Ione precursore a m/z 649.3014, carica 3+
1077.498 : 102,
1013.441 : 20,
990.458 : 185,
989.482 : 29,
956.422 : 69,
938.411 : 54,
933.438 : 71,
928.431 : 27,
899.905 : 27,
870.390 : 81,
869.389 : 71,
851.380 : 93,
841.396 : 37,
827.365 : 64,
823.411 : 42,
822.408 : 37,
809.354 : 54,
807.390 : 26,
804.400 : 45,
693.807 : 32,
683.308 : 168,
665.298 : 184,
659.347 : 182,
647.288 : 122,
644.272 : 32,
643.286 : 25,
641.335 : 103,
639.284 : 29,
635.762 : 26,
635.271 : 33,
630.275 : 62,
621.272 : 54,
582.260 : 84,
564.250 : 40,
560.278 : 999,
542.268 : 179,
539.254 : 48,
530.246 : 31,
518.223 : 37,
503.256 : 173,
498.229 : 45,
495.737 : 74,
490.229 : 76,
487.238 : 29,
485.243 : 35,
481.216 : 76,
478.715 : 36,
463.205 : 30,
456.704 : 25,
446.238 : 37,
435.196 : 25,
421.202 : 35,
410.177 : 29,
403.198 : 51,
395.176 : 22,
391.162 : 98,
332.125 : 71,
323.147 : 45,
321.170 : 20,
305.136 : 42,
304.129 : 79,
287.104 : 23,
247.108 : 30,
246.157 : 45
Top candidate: NAHSATTWSGQ[Ammonia-loss]YVGGAEAR 0.90
Mods: ammonia loss on Q11
Theoretical neutral mass: 1944.8715 Da
Precursor mass error: +5.6 ppm
Share of listed intensity explained: 78%
Cleavages seen: 14 of 18
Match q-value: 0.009
Protein match: Streptavidin (P22629)
Taxon: Streptomyces avidinii
Measured neutral mass: 1944.882 Da
Annotation:
- 246.157: y2
- 446.238: y4
- 503.256: y5
- 560.278: y6
- 659.347: y7
- 822.408: y8
- 933.438: y9
- 990.458: y10
- 495.737: y10^2+
- 1077.498: y11
- 539.254: y11^2+
- 323.147: b3
- 410.177: b4
- 481.216: b5
- 582.260: b6
- 683.308: b7
- 869.389: b8
- 435.196: b8^2+
- 956.422: b9
- 478.715: b9^2+
- 1013.441: b10
- 644.272: b12^2+
- 693.807: b13^2+
- 485.243: y5-H2O
- 542.268: y6-H2O
- 641.335: y7-H2O
- 321.170: y7-H2O^2+
- 804.400: y8-H2O
- 403.198: y8-NH3^2+
- 530.246: y11-H2O^2+
- 305.136: b3-H2O
- 463.205: b5-H2O
- 564.250: b6-H2O
- 665.298: b7-H2O
- 851.380: b8-H2O
- 938.411: b9-H2O
- 635.271: b12-H2O^2+
- 635.762: b12-NH3^2+
- 841.396: a8
- 928.431: a9
- 643.286: precursor-H2O^3+
- 332.125: internal GQ[Ammonia-loss]Y

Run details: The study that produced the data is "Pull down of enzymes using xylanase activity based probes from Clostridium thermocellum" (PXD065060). The origin of the sample is Acetivibrio thermocellus DSM 2360. Conditions of this sample: strain: DSM 2360; material: secretome; medium: MTC medium with cellobiose; treatment: vehicle (DMSO). The enzyme used for digestion was trypsin. The spectra were recorded on timsTOF HT.